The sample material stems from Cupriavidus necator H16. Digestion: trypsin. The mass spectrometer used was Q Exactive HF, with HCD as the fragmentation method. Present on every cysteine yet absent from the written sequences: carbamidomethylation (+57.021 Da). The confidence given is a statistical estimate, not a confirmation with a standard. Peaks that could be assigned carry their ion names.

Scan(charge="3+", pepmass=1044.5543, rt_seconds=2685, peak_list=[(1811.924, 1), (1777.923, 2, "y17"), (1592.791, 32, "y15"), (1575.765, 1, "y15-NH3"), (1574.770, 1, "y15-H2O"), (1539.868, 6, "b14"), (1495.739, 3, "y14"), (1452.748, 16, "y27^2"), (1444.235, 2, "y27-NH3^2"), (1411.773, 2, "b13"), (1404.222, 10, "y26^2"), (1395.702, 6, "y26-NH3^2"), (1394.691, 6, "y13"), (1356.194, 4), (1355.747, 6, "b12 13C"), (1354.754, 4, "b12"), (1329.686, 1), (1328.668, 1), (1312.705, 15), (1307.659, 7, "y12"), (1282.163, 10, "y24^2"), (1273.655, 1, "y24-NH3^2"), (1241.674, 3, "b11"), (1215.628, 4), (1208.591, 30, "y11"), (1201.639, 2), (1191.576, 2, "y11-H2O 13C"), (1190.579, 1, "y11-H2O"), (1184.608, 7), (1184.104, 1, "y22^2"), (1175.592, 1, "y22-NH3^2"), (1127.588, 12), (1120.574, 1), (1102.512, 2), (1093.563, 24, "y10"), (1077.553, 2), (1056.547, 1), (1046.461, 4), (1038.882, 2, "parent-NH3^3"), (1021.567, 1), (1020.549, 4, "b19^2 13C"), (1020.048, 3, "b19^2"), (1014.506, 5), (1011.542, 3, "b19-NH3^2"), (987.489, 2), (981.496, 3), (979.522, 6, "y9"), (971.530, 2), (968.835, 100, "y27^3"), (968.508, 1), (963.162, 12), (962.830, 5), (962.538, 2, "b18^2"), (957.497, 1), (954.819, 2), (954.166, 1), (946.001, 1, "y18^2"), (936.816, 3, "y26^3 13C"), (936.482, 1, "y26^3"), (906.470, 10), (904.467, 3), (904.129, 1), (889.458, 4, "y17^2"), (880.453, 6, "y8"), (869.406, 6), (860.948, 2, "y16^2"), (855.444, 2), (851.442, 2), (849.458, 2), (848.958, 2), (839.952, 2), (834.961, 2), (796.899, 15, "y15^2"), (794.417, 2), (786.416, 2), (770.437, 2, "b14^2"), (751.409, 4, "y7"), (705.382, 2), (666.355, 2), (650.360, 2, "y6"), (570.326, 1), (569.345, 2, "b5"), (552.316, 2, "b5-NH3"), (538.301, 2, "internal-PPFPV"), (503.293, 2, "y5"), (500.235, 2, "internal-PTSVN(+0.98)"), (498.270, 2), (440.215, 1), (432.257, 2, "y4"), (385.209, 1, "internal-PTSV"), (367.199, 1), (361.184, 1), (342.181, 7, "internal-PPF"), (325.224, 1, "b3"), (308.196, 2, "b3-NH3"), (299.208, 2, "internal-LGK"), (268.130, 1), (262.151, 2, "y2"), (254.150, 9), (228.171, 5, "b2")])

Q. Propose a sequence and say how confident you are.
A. VKPPFPVQQGYLGKPTSVN(+0.98)NVETFAAVSR (99%)